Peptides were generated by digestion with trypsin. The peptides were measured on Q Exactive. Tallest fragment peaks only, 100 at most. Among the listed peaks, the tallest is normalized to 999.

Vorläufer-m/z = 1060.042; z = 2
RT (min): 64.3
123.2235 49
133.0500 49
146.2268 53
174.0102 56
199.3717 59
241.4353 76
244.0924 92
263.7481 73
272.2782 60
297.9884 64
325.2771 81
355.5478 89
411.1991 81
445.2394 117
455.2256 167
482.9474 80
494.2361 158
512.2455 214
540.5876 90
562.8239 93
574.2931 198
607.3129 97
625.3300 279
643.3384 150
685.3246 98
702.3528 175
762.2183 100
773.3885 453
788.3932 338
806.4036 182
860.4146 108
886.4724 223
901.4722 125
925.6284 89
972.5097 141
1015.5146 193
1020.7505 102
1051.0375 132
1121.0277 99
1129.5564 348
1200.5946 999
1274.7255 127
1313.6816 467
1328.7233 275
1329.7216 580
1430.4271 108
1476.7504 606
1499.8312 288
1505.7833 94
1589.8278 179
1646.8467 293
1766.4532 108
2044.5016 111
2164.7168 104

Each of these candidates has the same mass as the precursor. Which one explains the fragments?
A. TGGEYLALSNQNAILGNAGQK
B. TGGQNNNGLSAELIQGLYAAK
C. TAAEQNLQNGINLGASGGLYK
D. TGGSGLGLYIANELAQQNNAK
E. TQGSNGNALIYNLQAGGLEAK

TGGSGLGLYIANELAQQNNAK, listed as D.

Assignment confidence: secure, 99%
Annotated peaks: NE internal (244.0924), b(6)-H2O (455.2256), b(7)-H2O (512.2455), y(5) (574.2931), b(8)-H2O (625.3300), b(8) (643.3384), y(6)-NH3 (685.3246), y(6) (702.3528), y(7) (773.3885), b(9)-H2O (788.3932), b(9) (806.4036), y(8) (886.4724), b(10)-H2O (901.4722), b(11)-H2O (972.5097), y(9) (1015.5146), precursor-H2O²⁺ (1051.0375), y(10) (1129.5564), y(11) (1200.5946), y(12) (1313.6816), y(13) (1476.7504), y(14) (1589.8278), y(15) (1646.8467)